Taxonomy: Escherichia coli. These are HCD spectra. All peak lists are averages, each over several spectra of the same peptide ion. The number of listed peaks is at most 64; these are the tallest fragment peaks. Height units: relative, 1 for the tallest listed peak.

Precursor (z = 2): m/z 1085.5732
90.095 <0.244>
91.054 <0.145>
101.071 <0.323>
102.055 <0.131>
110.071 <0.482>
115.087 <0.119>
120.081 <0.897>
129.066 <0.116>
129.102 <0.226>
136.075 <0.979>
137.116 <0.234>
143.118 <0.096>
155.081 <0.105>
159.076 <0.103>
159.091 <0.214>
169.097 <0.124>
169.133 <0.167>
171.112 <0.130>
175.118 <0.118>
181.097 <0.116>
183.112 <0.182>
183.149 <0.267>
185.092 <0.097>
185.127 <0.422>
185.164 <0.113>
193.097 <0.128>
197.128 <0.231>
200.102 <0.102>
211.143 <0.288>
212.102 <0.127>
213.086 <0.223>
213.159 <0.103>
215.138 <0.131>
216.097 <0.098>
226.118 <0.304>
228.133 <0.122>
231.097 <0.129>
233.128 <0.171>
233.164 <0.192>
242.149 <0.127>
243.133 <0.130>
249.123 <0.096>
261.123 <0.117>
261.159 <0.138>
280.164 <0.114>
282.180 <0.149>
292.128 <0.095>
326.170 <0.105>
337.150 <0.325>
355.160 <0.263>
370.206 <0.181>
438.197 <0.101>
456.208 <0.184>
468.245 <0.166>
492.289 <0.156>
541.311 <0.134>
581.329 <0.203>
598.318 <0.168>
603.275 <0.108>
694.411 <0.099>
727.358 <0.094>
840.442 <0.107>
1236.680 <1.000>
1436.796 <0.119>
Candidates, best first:
1) IFTEDGVSIPVTVIEVEANR[-18.0106], probability 0.60
Fragment annotation:
y16^2	840.442
b2 +IF	261.159
a2	233.164
E immonium	102.055
F immonium	120.081